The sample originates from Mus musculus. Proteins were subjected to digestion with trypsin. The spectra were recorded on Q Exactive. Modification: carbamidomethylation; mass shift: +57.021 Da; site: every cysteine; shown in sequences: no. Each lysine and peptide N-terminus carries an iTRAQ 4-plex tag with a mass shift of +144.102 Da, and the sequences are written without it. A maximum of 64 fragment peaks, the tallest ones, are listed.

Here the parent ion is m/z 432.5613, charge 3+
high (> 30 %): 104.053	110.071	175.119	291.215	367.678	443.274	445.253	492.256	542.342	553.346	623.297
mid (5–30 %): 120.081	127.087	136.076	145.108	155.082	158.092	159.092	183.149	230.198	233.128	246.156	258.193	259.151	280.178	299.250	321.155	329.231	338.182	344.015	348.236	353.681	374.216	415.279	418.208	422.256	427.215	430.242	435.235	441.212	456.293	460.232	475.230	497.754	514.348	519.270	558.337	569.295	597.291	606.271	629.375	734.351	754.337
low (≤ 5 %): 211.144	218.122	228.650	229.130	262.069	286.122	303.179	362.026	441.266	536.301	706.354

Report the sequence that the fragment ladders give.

The precursor ion at m/z 432.5613 carries charge 3+, so its neutral mass is 1294.662 Da.

y series (read from the C-terminus; start 19.018, water plus a proton):
y1 175.119: +156.101 = R
y2 338.182: +163.063 = Y
y3 435.235: +97.053 = P
y4 492.256: +57.021 = G
y5 623.297: +131.041 = M
y6 754.337: +131.040 = M
Beyond the last y ion, up to the whole peptide (MH+): 541.33 = an unresolved gap

b-ion ladder, read starting at the N-terminus, from a single proton (1.007):
b1 258.193: +257.186 = L/I with the terminal +144.10
b2 329.231: +71.038 = A
b3 443.274: +114.043 = N
b4 542.342: +99.068 = V

Record: peptide LANVMMGPYR, matched; mass 1294.665 Da, calculated. The masses do not tell L from I, so that choice is not read from the ladders.

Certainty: confident
Ions assigned:
M immonium 104.053
internal GP-28 127.087
Y immonium 136.076
whole tag 145.108
internal GP 155.082
y1-17 158.092
y1 175.119
y3^2 218.122
a1 230.198
b1 258.193
internal MGP 286.122
y2-17 321.155
b2 329.231
y2 338.182
a3 415.279
y3-17 418.208
y3 435.235
b3 443.274
y4-17 475.230
y4 492.256
a4 514.348
b4 542.342
y5-17 606.271
y5 623.297
y6 754.337